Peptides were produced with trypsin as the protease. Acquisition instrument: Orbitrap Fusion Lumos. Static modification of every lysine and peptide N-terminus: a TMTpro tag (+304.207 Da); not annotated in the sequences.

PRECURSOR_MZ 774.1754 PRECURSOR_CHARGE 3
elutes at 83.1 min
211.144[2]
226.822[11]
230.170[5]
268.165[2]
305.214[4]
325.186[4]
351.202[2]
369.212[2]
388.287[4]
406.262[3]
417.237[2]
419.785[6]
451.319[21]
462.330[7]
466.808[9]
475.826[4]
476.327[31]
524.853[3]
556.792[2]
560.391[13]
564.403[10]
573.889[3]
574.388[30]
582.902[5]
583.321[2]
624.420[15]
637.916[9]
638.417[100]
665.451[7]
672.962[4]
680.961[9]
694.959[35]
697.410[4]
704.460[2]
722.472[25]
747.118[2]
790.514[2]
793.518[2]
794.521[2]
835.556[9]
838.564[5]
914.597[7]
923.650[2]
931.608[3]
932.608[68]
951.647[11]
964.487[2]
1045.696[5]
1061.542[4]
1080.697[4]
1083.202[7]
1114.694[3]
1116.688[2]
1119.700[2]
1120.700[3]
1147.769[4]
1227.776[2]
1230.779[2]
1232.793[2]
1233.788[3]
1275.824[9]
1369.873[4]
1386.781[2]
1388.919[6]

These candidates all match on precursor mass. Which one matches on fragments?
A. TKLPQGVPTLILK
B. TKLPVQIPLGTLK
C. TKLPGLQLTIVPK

B: TKLPVQIPLGTLK. Series b and y, matched ions: 10 for A, 21 for B and 8 for C.

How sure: 99%
Explained peaks: 211.144 -> internal LP, 268.165 -> internal PLG, 305.214 -> whole tag, 325.186 -> internal PVQ, 369.212 -> internal PLGT, 406.262 -> b1, 419.785 -> b2++, 451.319 -> y1, 466.808 -> y6++, 476.327 -> b3++, 524.853 -> b4++, 564.403 -> y2, 574.388 -> b5++, 638.417 -> b6++, 665.451 -> y3, 694.959 -> b7++, 704.460 -> y4-H2O, 722.472 -> y4, 835.556 -> y5, 838.564 -> b2, 914.597 -> y6-H2O, 923.650 -> a3, 932.608 -> y6, 951.647 -> b3, 1045.696 -> y7, 1147.769 -> b5, 1275.824 -> b6, 1369.873 -> y10, 1388.919 -> b7